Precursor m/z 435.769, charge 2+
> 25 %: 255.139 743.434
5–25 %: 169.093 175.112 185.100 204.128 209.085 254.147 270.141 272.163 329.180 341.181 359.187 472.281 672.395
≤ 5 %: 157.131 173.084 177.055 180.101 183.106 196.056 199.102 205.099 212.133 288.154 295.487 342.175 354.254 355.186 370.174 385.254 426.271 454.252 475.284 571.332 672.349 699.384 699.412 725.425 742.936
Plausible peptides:
1. SAITLIPR	0.65
2. GASIRIPR as its M+1 isotope	0.15
Measured neutral mass: 869.523 Da
Ions assigned under the best match:
175.112  y1
385.254  y3
272.163  b3
255.139  y2-NH3
254.147  b3-H2O
355.186  b4-H2O

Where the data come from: The sample: organism: Rattus norvegicus; material: brain; group: R. Digested with trypsin.